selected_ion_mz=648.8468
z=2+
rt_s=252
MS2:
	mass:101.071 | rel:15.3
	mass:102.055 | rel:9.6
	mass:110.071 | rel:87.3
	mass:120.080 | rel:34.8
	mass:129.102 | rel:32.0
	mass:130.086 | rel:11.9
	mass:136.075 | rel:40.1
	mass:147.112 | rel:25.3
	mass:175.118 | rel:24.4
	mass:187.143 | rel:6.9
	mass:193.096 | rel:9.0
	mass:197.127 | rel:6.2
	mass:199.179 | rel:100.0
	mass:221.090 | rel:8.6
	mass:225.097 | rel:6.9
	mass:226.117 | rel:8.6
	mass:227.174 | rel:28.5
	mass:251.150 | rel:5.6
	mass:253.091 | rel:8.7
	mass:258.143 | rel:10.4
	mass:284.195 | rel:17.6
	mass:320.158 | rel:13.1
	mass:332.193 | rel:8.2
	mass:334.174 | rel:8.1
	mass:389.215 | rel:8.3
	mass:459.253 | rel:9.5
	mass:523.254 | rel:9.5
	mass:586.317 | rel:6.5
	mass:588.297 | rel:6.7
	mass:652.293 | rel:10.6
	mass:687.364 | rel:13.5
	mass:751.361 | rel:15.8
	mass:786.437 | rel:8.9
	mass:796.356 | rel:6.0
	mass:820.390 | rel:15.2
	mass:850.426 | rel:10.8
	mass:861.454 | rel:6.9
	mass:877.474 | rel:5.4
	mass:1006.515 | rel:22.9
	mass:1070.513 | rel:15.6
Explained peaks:
147.112	y1+
523.254	y4+
652.293	y5+
751.361	y6+
850.426	y7+
1070.513	y9+
227.174	b2+
284.195	b3+
129.102	y1-H2O+
130.086	y1-NH3+
459.253	y4-CH4SO+
588.297	y5-CH4SO+
687.364	y6-CH4SO+
1006.515	y9-CH4SO+
199.179	a2+
193.096	GY-CO internal
221.090	GY internal
320.158	GYV internal
334.174	IGY internal
101.071	imm(Q)
102.055	imm(E)
136.075	imm(Y)
Proposed peptide: IIGYVVEM[Oxidation]QTK
Chance of being right: 99%
Lower-ranked matches: none
Cleavages seen: 7 of 10 | Observed mass: 1295.679 Da | Stretches of unproven order: M8-T10

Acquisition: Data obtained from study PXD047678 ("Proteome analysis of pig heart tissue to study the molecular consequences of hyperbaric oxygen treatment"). This sample is of Sus scrofa domesticus origin. Conditions of this sample: material: heart tissue (left ventricle); treatment: control (normobaric ventilation); extract: Triton X-100 soluble supernatant. Proteolysis: trypsin. Acquisition: HCD on Q Exactive.